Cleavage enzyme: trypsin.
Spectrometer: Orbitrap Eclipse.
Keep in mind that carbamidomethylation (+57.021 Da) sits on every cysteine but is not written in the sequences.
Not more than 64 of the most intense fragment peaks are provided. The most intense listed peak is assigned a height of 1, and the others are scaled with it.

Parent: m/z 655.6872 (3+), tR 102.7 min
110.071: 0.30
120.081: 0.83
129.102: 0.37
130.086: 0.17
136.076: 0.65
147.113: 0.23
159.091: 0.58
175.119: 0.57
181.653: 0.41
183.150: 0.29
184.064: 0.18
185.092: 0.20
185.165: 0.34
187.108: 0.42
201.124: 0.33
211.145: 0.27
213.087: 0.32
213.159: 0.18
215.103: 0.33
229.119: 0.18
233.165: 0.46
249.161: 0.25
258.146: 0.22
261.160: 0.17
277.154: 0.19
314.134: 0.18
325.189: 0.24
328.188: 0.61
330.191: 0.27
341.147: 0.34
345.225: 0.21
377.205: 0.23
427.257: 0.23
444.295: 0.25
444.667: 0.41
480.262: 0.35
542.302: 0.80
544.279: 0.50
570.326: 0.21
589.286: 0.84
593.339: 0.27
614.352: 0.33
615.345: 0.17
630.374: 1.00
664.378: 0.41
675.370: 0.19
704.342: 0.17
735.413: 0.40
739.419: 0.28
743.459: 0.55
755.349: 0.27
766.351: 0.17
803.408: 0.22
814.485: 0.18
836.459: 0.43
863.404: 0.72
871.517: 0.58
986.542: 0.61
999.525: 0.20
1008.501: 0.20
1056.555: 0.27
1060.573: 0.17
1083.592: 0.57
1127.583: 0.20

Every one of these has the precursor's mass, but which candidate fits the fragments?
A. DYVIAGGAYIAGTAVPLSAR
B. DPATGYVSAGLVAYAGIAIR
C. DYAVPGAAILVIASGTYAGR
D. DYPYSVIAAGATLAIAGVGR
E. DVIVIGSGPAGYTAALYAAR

Answer: E
Per candidate, the matched b and y ions number 3 for A, 2 for B, 1 for C, 1 for D and 12 for E.

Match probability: 99%
Labelled peaks: 175.119 = y1+, 480.262 = y4+, 593.339 = y5+, 664.378 = y6+, 735.413 = y7+, 836.459 = y8+, 999.525 = y9+, 1056.555 = y10+, 1127.583 = y11+, 215.103 = b2+, 328.188 = b3+, 427.257 = b4+, 704.342 = y15-H2O++, 187.108 = a2+, 258.146 = internal IGS, 136.076 = imm Y
Another precursor seems to contribute: IDPDGAIWVLGR/2 at m/z 656.36, with 229.119 = b2+, 345.225 = y3+, 444.295 = y4+, 630.374 = y5+, 743.459 = y6+, 871.517 = y8+, 986.542 = y9+, 1083.592 = y10+